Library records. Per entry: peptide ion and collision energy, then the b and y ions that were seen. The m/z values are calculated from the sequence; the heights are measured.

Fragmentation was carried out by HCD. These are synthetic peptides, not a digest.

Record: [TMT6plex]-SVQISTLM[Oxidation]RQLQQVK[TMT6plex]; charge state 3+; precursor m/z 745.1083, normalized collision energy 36
{317.202, 0.040} [b1]
{376.276, 0.120} [y1]
{416.271, 0.030} [b2]
{475.344, 0.030} [y2]
{544.329, 0.050} [b3]
{564.856, 0.020} [y7^2]
{603.403, 0.030} [y3]
{631.360, 0.010} [b9^2]
{657.413, 0.040} [b4]
{731.461, 0.030} [y4]
{744.445, 0.270} [b5]
{745.440, 1.000} [y10^2]
{844.545, 0.020} [y5]
{845.493, 0.040} [b6]
{909.527, 0.010} [y13^2]
{958.577, 0.020} [b7]
{972.604, 0.020} [y6]

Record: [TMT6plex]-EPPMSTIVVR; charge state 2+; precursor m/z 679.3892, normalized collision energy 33
{175.119, 0.250} [y1]
{274.187, 0.020} [y2]
{359.213, 1.000} [b1]
{373.256, 0.020} [y3]
{451.760, 0.060} [y8^2]
{456.266, 0.060} [b2]
{486.340, 0.020} [y4]
{500.286, 0.340} [y9^2]
{587.388, 0.010} [y5]
{674.420, 0.050} [y6]
{684.359, 0.020} [b4]
{771.391, 0.020} [b5]
{805.460, 0.030} [y7]
{872.439, 0.090} [b6]
{902.513, 0.090} [y8]
{985.523, 0.060} [b7]
{999.566, 0.720} [y9]
{1084.591, 0.050} [b8]
{1183.659, 0.030} [b9]

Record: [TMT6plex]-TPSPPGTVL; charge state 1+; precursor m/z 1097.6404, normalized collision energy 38
{231.170, 0.020} [y2]
{331.218, 0.490} [b1]
{428.271, 0.020} [b2]
{486.292, 0.210} [y5]
{515.303, 0.360} [b3]
{583.345, 1.000} [y6]
{612.355, 0.010} [b4]
{670.377, 0.020} [y7]
{766.430, 0.030} [b6]
{767.430, 0.020} [y8]
{867.477, 0.040} [b7]
{966.546, 0.020} [b8]

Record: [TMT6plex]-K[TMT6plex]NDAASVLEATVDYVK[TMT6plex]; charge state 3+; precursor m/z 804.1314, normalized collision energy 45
{294.218, 0.020} [b1^2]
{351.239, 0.030} [b2^2]
{376.276, 0.520} [y1]
{408.753, 1.000} [b3^2]
{444.271, 0.330} [b4^2]
{475.344, 0.220} [y2]
{479.790, 0.480} [b5^2]
{523.306, 0.870} [b6^2]
{572.840, 0.260} [b7^2]
{587.428, 0.060} [b1]
{629.382, 0.130} [b8^2]
{638.407, 0.270} [y3]
{693.903, 0.080} [b9^2]
{701.471, 0.030} [b2]
{729.422, 0.030} [b10^2]
{753.434, 0.170} [y4]
{816.498, 0.200} [b3]
{852.503, 0.050} [y5]
{887.535, 0.090} [b4]
{953.551, 0.040} [y6]
{958.572, 0.090} [b5]
{1024.588, 0.030} [y7]
{1045.604, 0.140} [b6]
{1144.673, 0.040} [b7]
{1153.630, 0.010} [y8]
{1257.757, 0.010} [b8]
{1386.799, 0.010} [b9]